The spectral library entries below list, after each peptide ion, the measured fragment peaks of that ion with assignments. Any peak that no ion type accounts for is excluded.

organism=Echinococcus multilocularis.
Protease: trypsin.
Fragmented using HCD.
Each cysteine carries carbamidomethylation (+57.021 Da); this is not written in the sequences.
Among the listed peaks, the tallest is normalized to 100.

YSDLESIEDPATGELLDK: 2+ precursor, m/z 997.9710
147.113	10	y1
173.128	6	int. SI-CO
201.123	20	int. SI
215.140	8	int. LE-CO
223.108	8	a2
227.176	5	int. LL
229.118	13	int. DL
233.091	5	b2-H2O
243.133	21	int. LE
251.104	11	b2
262.140	17	y2
270.145	6	int. PAT
312.156	10	int. LES-H2O
316.151	12	int. SDL
330.166	7	int. LES
348.119	30	b3-H2O
358.160	11	int. DLE
366.129	61	b3
375.224	9	y3
445.192	17	int. SDLE
451.219	16	a4
456.209	10	int. PATGE
479.215	10	b4
488.307	17	y4
569.297	13	int. PATGEL
580.264	9	a5
590.246	7	b5-H2O
608.259	11	b5
674.373	17	y6
677.274	11	b6-H2O
695.288	6	b6
775.420	17	y7
925.496	5	y9-H2O
943.510	100	y9
1058.537	22	y10
1169.562	7	y11-H2O
1187.581	28	y11
1300.663	11	y12
1387.692	24	y13
1516.728	8	y14
Estimated confidence: confident, 99%

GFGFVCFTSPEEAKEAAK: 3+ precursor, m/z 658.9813
147.113	32	y1
177.102	100	a2
199.108	8	int. PE-CO
200.140	7	y2-H2O
201.123	8	y2-NH3
205.097	43	b2
218.150	10	y2
227.103	7	int. PE
260.107	16	int. VC
262.119	30	b3
280.112	33	int. CF-CO
289.186	6	y3
304.166	7	int. GFV
308.107	17	int. CF
418.233	6	y4
486.754	19	y9^2
530.269	18	y10^2
546.324	9	y5
617.364	9	y6
734.344	16	y13^2
746.402	11	y7
875.448	8	y8
972.499	46	y9
1059.532	25	y10
1160.581	24	y11
1307.651	11	y12
Estimated confidence: confident, 99%

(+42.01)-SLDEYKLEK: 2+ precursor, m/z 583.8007
84.045	5	immonium E-H2O
84.081	26	immonium K-NH3
86.097	100	immonium L/I
102.056	8	a1
129.102	41	y1-H2O
130.050	5	b1
130.086	18	y1-NH3
136.076	16	immonium Y
147.113	18	y1
201.124	7	int. LD-CO
215.138	4	a2
225.124	22	b2-H2O
229.119	20	int. LD
243.132	4	b2
245.077	12	int. DE
258.146	9	y2-H2O
276.157	6	y2
292.166	10	int. YK
340.150	2	b3-H2O
358.160	15	b3
371.230	4	y3-H2O
389.238	14	y3
396.219	8	y6-H2O^2
462.737	9	y7^2
487.204	9	b4
517.336	10	y4
519.278	6	y8^2
534.292	6	int. EYKL
680.398	13	y5
778.374	4	b6
791.428	4	y6-H2O
809.437	12	y6
906.467	3	y7-H2O
924.469	24	y7
Estimated confidence: confident, 99%

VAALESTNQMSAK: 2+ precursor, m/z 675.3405
102.056	8	immonium E
129.102	62	y1-H2O
130.086	22	y1-NH3
143.118	36	a2
147.113	37	y1
171.113	100	b2
201.124	8	y2-NH3
242.150	77	b3
256.166	8	int. AAL
305.182	18	y3
314.171	5	int. ALE
385.208	7	int. AALE
436.222	14	y4
564.281	5	y5
678.325	11	y6
779.372	13	y7
866.404	46	y8
977.440	11	y9-H2O
978.420	6	y9-NH3
995.447	45	y9
1108.528	15	y10
1179.568	10	y11
Estimated confidence: confident, 99%